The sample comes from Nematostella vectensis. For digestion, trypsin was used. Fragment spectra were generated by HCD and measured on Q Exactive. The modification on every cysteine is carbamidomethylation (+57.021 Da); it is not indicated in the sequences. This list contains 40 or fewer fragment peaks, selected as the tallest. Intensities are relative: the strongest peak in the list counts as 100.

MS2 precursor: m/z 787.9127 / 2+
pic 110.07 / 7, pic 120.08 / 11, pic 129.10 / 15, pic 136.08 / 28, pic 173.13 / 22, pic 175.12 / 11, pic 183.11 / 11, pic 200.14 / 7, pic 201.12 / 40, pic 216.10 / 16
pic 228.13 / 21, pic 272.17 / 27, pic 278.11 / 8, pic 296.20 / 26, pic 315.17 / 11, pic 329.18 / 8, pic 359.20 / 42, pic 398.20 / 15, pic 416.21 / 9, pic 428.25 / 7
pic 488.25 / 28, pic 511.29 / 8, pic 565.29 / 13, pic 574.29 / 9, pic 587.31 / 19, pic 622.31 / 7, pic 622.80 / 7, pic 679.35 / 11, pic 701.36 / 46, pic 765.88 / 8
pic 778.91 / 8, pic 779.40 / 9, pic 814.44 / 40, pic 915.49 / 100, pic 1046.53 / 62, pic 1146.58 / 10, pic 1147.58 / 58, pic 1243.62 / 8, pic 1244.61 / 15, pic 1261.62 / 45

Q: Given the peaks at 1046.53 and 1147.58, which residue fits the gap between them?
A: Delta = 101.05; match: threonine (T) (residue mass 101.05).

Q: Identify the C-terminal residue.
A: R = arginine.

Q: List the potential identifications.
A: ISLNTMTLNVESPR (0.99)

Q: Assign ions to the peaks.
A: 915.49 -> y8, 1046.53 -> y9, 1147.58 -> y10, 701.36 -> y6, 1261.62 -> y11, 359.20 -> y3, 201.12 -> b2, 814.44 -> y7, 488.25 -> y4, 272.17 -> y2, 296.20 -> b3-H2O, 173.13 -> a2, 228.13 -> int(LN), 587.31 -> y5, 216.10 -> int(NT), 565.29 -> y10-H2O 2+, 679.35 -> y12-NH3 2+, 175.12 -> y1, 183.11 -> b2-H2O, 315.17 -> int(SLN), 416.21 -> int(SLNT), 779.40 -> precursor-NH3 2+, 574.29 -> y10 2+, 329.18 -> int(LNT), 778.91 -> precursor-H2O 2+, 1243.62 -> y11-H2O, 511.29 -> b5-H2O, 200.14 -> int(LN-CO), 622.80 -> y11-NH3 2+, 622.31 -> y11-H2O 2+, 428.25 -> b4

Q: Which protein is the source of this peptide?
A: Band 7 domain-containing protein (NEMVEDRAFT_v1g160746, A7RMZ4), residues 43 to 56.

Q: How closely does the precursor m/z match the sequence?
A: The computed m/z is 787.9140; the error is therefore -1.6 ppm.

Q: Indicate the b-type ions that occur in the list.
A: b2 and b4.

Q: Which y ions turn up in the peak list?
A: y1, y2, y3, y4, y5, y6, y7, y8, y9, y10 and y11.